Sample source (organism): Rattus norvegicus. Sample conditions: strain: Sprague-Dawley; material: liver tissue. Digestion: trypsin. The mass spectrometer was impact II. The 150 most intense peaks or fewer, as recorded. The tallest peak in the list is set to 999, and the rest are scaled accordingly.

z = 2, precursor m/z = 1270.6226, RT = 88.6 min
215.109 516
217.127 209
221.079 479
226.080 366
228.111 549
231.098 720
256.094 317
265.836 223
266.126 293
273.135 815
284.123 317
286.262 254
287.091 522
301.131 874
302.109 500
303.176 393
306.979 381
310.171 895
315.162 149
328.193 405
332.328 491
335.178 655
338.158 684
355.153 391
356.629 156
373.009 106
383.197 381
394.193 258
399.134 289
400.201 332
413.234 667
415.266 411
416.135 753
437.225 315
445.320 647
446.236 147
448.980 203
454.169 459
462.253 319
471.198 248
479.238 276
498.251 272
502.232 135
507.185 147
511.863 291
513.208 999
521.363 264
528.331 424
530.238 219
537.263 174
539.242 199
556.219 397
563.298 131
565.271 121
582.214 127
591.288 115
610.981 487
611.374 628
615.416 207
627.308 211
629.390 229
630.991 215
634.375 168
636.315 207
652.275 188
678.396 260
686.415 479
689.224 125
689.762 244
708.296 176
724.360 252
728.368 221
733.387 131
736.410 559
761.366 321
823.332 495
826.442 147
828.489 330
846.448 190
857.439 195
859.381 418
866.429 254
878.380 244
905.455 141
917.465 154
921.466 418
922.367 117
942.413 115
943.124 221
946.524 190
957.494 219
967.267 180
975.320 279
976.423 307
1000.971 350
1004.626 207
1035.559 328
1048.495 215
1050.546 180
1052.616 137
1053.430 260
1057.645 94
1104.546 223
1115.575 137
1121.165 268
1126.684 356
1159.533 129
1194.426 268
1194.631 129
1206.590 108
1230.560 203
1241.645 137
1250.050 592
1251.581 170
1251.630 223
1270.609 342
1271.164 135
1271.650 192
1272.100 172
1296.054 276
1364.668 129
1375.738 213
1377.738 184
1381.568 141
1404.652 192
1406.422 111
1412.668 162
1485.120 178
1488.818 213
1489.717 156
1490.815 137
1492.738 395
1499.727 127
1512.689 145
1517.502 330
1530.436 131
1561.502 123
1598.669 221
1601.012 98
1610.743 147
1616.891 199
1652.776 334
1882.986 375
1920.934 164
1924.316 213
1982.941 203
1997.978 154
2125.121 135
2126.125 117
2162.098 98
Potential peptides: {"NWDPFYTEILGRPTTLAETMGK": "fairly confident"}
Modified residues: none | Formula: C115H174N28O35S | Calculated mass: 2539.2417 Da | Share of listed intensity explained: 13% | Precursor neutral mass: 2539.231 Da | Order taken from the database: N1-W2, F5-Y6, I9-R12, P13-L16, E18-T19, M20-K22
Fragment matches: a2 at 273.135, b2 at 301.131, y3 at 335.178, b3-17 at 399.134, b4 at 513.208, y5 at 565.271, y6 at 636.315, b6 at 823.332, b8 at 1053.430, b12 at 1492.738, y15 at 1616.891, y19 at 2125.121, y19 M+1 at 2126.125